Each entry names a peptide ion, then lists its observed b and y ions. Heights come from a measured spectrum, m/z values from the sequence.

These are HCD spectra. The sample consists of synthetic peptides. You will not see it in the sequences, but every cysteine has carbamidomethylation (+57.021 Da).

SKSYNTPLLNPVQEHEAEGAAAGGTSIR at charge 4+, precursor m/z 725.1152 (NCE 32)
(175.119, 7) = y1+
(216.134, 5) = b2+
(288.203, 2) = y2+
(331.185, 2) = y7++
(366.704, 1) = y8++
(375.235, 7) = y3+
(389.690, 3) = b7++
(446.232, 2) = b8++
(476.283, 7) = y4+
(502.774, 2) = b9++
(533.304, 27) = y5+
(559.796, 2) = b10++
(580.273, 3) = b5+
(590.326, 100) = y6+
(661.363, 41) = y7+
(663.823, 3) = y14++
(681.320, 9) = b6+
(728.345, 1) = y15++
(732.400, 16) = y8+
(773.396, 4) = y23+++
(778.373, 2) = b7+
(792.374, 4) = y16++
(803.437, 2) = y9+
(841.908, 3) = y17++
(860.458, 6) = y10+
(890.435, 22) = y18++
(891.457, 26) = b8+
(919.458, 3) = b16++
(954.976, 3) = b17++
(989.501, 3) = y11+
(1003.998, 2) = y20++
(1004.541, 9) = b9+
(1019.497, 3) = b18++
(1048.008, 16) = b19++
(1060.538, 5) = y12+
(1083.527, 13) = b20++
(1118.584, 6) = b10+
(1119.045, 6) = b21++
(1189.581, 3) = y13+
(1326.640, 3) = y14+

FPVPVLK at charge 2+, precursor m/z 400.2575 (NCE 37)
(147.113, 19) = y1+
(228.663, 4) = y4++
(245.128, 12) = b2+
(260.197, 63) = y2+
(326.723, 4) = y6++
(344.197, 3) = b3+
(359.265, 9) = y3+
(441.250, 2) = b4+
(456.318, 100) = y4+
(555.386, 12) = y5+
(652.439, 7) = y6+

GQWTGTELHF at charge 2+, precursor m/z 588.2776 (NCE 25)
(166.086, 10) = y1+
(186.087, 70) = b2+
(303.145, 21) = y2+
(372.167, 17) = b3+
(416.229, 9) = y3+
(473.214, 13) = b4+
(495.738, 26) = y8++
(530.236, 2) = b5+
(545.272, 7) = y4+
(559.767, 1) = y9++
(646.320, 10) = y5+
(703.341, 69) = y6+
(804.389, 88) = y7+
(990.468, 100) = y8+
(1010.469, 2) = b9+

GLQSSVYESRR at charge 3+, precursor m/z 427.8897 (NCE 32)
(171.113, 17) = b2+
(175.119, 25) = y1+
(209.630, 11) = y3++
(274.151, 3) = y4++
(299.171, 3) = b3+
(355.683, 25) = y5++
(405.217, 14) = y6++
(418.252, 7) = y3+
(448.733, 30) = y7++
(492.249, 96) = y8++
(556.278, 100) = y9++
(710.358, 7) = y5+
(896.458, 2) = y7+

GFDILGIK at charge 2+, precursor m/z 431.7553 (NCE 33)
(147.113, 31) = y1+
(205.097, 28) = b2+
(260.197, 16) = y2+
(317.218, 47) = y3+
(320.124, 20) = b3+
(430.302, 40) = y4+
(433.208, 2) = b4+
(543.386, 27) = y5+
(658.413, 100) = y6+

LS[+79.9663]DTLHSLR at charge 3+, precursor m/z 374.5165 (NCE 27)
(175.119, 14) = y1+
(256.651, 42) = y4++
(281.090, 1) = b2+
(288.203, 8) = y2+
(313.193, 16) = y5++
(363.716, 23) = y6++
(374.157, 3) = b6++
(375.235, 95) = y3+
(421.230, 11) = y7++
(504.729, 4) = y8++
(512.294, 100) = y4+
(625.378, 23) = y5+
(726.426, 6) = y6+

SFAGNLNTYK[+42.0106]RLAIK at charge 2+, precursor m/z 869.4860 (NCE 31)
(147.113, 35) = y1+
(235.108, 57) = b2+
(260.197, 36) = y2+
(306.145, 28) = b3+
(331.234, 12) = y3+
(647.831, 11) = b11++
(716.917, 54) = y12++
(752.436, 70) = y13++
(770.525, 25) = y6+
(933.588, 29) = y7+
(1034.636, 47) = y8+
(1148.679, 100) = y9+
(1261.763, 48) = y10+
(1375.806, 10) = y11+
(1432.827, 31) = y12+
(1478.775, 34) = b13+
(1503.864, 14) = y13+
(1591.859, 27) = b14+